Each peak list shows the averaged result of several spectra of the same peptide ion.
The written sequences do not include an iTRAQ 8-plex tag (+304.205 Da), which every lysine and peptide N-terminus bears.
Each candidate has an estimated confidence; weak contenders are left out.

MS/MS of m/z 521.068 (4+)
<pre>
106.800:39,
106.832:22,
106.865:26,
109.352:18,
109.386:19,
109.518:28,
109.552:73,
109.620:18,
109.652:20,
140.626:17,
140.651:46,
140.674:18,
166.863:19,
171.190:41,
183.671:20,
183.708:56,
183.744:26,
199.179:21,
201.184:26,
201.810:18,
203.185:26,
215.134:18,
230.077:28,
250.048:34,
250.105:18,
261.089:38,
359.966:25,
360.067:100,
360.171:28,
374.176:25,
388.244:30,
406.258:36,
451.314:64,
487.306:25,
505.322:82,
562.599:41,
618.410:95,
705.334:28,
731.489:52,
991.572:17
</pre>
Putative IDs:
* TVLIMELIN(deam)NIAK (confidence 0.55)
* TVLIMELINN(deam)IAK (confidence 0.40)
The fragments leave the site open.
Protein match: ATP synthase subunit beta, chloroplastic (atpB, P19366) | Organism: Arabidopsis thaliana
Explained peaks (top candidate):
b3: 618.410
b2: 505.322
y1: 451.314
b4: 731.489
b1: 406.258
b2-H2O: 487.306
internal IME: 374.176
b6: 991.572

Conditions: organism=Arabidopsis thaliana. For these spectra the fragmentation method was HCD.